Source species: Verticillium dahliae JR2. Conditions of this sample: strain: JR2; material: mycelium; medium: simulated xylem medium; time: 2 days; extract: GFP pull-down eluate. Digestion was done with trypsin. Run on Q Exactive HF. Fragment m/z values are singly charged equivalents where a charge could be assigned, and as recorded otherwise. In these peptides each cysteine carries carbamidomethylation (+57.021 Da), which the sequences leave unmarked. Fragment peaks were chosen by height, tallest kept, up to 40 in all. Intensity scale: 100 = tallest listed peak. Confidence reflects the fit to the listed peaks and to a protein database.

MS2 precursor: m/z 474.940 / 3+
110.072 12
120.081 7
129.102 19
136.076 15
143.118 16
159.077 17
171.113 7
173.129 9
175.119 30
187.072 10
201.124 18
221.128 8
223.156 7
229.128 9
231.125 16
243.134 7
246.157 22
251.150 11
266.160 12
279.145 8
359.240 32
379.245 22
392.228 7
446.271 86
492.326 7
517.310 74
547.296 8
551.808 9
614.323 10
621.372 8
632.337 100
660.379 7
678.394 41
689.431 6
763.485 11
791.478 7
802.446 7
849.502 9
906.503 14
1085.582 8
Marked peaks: [(110.072, "immonium H"), (143.118, "internal GL-CO"), (159.077, "internal AS"), (171.113, "internal GL"), (173.129, "internal SL-CO"), (175.119, "y1"), (187.072, "internal EG"), (201.124, "internal SL"), (223.156, "internal HI-CO"), (229.128, "y2-NH3"), (243.134, "internal IE"), (246.157, "y2"), (251.150, "internal HI"), (266.160, "b2"), (359.240, "y3"), (379.245, "b3"), (446.271, "y4"), (492.326, "b4"), (517.310, "y5"), (614.323, "y6-H2O"), (621.372, "b5"), (632.337, "y6"), (660.379, "b6-H2O"), (678.394, "b6"), (763.485, "a7"), (791.478, "b7"), (802.446, "y8"), (906.503, "b8")]
Proposed peptide: KHIIEGLDASLAR
Chance of being right: 99%
Elemental formula: C62H107N19O19 | Bonds covered: 11 of 12 | Neutral mass: 1421.798 Da | Residues the ladder does not order: K1-H2